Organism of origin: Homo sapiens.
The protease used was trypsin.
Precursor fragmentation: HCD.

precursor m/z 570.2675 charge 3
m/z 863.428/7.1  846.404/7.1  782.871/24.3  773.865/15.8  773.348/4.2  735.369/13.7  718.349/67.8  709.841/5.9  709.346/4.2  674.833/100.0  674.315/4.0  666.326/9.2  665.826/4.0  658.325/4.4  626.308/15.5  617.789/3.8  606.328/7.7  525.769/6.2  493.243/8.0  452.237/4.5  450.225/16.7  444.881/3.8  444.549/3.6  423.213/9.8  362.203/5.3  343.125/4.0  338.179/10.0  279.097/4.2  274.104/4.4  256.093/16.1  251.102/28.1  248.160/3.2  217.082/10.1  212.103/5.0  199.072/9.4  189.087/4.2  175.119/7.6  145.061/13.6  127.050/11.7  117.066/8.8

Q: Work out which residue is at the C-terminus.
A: R, arginine.

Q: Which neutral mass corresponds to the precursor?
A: The expression (m/z − 1.00728) × 3 evaluates to 1707.781 Da.

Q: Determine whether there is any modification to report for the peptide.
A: No reportable modification.

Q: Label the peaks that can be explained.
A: a2 at 117.066, b2-18 at 127.050, b2 at 145.061, y1 at 175.119, int(SE-28) at 189.087, int(SE-18) at 199.072, int(PN) at 212.103, int(SE) at 217.082, b3-18 at 256.093, b3 at 274.104, y5^2 at 338.179, b4-18 at 343.125, y7^2 at 452.237, y8^2 at 525.769, y10-17^2 at 617.789, y10^2 at 626.308, y5-17 at 658.325, y11-18^2 at 665.826, y11-17^2 at 666.326, int(PNSFLD) at 674.315, y11^2 at 674.833, y12-18^2 at 709.346, y12-17^2 at 709.841, y12^2 at 718.349, y6-17 at 773.348, y13-18^2 at 773.865, y13^2 at 782.871

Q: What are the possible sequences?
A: GSESPNSFLDQESRR
Confidence: 0.99